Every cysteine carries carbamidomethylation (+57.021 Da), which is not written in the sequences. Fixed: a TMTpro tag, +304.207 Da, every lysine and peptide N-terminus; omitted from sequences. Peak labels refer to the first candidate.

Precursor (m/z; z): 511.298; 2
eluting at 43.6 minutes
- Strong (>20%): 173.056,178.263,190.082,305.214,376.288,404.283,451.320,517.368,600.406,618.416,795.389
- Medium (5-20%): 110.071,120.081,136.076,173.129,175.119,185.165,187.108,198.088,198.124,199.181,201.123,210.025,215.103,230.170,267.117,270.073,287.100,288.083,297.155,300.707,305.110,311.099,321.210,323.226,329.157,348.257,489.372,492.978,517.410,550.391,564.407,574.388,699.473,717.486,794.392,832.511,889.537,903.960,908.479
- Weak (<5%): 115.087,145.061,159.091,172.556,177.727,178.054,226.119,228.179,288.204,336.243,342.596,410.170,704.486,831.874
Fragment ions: {"173.06": "y2-NH3", "173.13": "TV-CO internal", "187.11": "VD-CO internal", "190.08": "y2", "201.12": "TV internal", "215.10": "VD internal", "287.10": "y3-H2O", "288.08": "y3-NH3", "305.11": "y3", "305.21": "intact tag", "376.29": "a1", "404.28": "b1", "489.37": "a2", "517.37": "b2", "600.41": "b3-H2O", "618.42": "b3", "699.47": "b4-H2O", "717.49": "b4", "832.51": "b5", "889.54": "b6"}
Call: VITVDGN
Posterior probability: 95%
Runners-up: none found
Modifications: only the fixed ones; Formula: C38[13C]7H77N9[15N]2O15; Explained intensity: 60%; Bonds covered: 6 of 6; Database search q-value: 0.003; Neutral mass: 1020.581 Da; Cleavage: one end was not made by the enzyme

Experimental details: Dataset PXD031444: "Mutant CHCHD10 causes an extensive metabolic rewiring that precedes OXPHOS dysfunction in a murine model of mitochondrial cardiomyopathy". Organism of origin: Mus musculus. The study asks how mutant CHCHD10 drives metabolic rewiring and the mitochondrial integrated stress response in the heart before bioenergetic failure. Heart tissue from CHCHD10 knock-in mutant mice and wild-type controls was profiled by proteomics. The sample: material: heart. The peptides result from digestion with trypsin. How were the spectra acquired? On Orbitrap Fusion Lumos, using HCD.